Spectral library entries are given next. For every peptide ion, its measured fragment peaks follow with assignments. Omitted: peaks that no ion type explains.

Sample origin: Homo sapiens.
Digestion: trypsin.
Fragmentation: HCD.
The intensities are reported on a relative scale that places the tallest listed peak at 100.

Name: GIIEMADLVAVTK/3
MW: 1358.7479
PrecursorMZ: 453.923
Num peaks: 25
104.054 12 immonium M
129.103 33 y1-H2O
130.087 17 y1-NH3
143.118 100 a2
147.113 32 y1
171.113 46 b2
201.124 24 y4-NH3^2+
215.140 31 internal IE-CO
229.119 12 internal DL
230.150 16 y2-H2O
243.134 38 internal IE
248.161 79 y2
272.161 9 internal AVT
284.197 24 b3
300.156 13 internal ADL
318.112 15 internal MAD
347.230 27 y3
399.225 14 internal ADLV
413.240 17 b4
418.267 90 y4
517.335 47 y5
630.419 14 y6
745.447 16 y7
816.485 14 y8
947.523 10 y9
How sure: very high

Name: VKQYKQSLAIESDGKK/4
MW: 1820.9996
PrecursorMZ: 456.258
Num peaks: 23
129.103 100 y1-H2O
136.076 6 immonium Y
147.113 17 y1
157.134 6 internal LA-CO
173.129 12 internal SL-CO
185.129 5 internal LA
186.124 21 internal GK
201.124 11 internal SL
228.171 17 b2
267.650 13 y5^2+
323.164 18 y6-H2O^2+
332.229 33 y3
447.259 21 y4
488.285 6 b8^2+
515.292 15 b9-NH3^2+
519.298 12 b4
523.804 36 b9^2+
534.289 80 y5
645.323 20 y6-H2O
663.332 62 y6
776.418 16 y7
847.454 17 y8
1046.608 6 b9
How sure: very high

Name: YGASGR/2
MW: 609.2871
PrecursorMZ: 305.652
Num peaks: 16
112.088 2 immonium R-NH3
136.077 100 immonium Y
158.093 8 y1-NH3
175.120 10 y1
193.099 7 a2
215.115 4 y2-NH3
221.094 13 b2
232.142 4 y2
302.148 5 y3-NH3
319.174 12 y3
372.202 2 y4-H2O
373.182 1 y4-NH3
390.212 24 y4
429.226 3 y5-H2O
430.207 6 y5-NH3
447.234 78 y5
How sure: very high